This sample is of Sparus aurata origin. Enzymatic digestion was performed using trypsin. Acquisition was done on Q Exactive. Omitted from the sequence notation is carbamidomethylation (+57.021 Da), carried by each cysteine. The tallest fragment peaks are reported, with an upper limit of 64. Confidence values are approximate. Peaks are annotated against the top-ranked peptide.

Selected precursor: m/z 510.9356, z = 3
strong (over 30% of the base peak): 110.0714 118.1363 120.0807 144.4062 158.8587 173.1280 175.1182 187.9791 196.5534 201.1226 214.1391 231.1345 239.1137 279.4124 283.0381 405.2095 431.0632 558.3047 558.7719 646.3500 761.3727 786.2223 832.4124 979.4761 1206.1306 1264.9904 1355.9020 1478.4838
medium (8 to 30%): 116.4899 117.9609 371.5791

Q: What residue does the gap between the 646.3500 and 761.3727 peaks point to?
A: The residue matching the gap of 115.0227 is aspartate (D), residue mass 115.0269.

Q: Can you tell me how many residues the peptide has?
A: 13 residues.

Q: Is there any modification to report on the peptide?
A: None to report.

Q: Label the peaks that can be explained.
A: 175.1182 is y1 +R | 405.2095 is y3 +TE | 646.3500 is y5 +QI | 761.3727 is y6 +D | 832.4124 is y7 +A | 979.4761 is y8 +F | 558.7719 is y9++ +H | 201.1226 is b2 +LS | 173.1280 is a2 | 239.1137 is int. TH | 110.0714 is imm(H) | 120.0807 is imm(F)

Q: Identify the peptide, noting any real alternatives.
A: LSLTHFADQITER
Certainty: 99%

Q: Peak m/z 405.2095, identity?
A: At m/z 405.2095 the ion is y3, which denotes the last 3 residues (TER), charge 1+.

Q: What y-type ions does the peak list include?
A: y1, y3, y5, y6, y7, y8 and y9.